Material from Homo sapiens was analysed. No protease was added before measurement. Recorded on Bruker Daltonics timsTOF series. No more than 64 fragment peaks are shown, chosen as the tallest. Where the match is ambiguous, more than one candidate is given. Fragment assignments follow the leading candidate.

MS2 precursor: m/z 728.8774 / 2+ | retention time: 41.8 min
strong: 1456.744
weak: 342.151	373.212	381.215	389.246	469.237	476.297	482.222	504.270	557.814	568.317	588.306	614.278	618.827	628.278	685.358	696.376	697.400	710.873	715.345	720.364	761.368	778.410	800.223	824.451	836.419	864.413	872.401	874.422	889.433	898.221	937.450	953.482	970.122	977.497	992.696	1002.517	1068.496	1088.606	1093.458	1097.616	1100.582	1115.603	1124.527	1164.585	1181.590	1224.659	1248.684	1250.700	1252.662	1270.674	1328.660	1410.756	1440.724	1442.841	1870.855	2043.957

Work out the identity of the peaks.
342.151 is y2+, 389.246 is b3+, 504.270 is b4+, 568.317 is y4+, 696.376 is y5+, 720.364 is p-NH3++, 761.368 is b6+, 824.451 is y6+, 872.401 is b7-NH3+, 889.433 is b7+, 953.482 is y7+, 1002.517 is b8+, 1068.496 is y8+, 1097.616 is b9-H2O+, 1115.603 is b9+, 1164.585 is y9-NH3+, 1181.590 is y9+, 1224.659 is a10+, 1252.662 is b10+, 1328.660 is y10+, 1456.744 is p+

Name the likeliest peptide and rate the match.
KFIDEQQILHW, confident, 99%

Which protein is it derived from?
Mediator of RNA polymerase II transcription subunit 31 (MED31, Q9Y3C7), residues 95 to 105.

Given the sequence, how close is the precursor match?
From the calculated m/z, 728.8828, an error of -7.4 ppm follows.

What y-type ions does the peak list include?
y2, y4, y5, y6, y7, y8, y9 and y10.

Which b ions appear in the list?
b3, b4, b6, b7, b8, b9 and b10.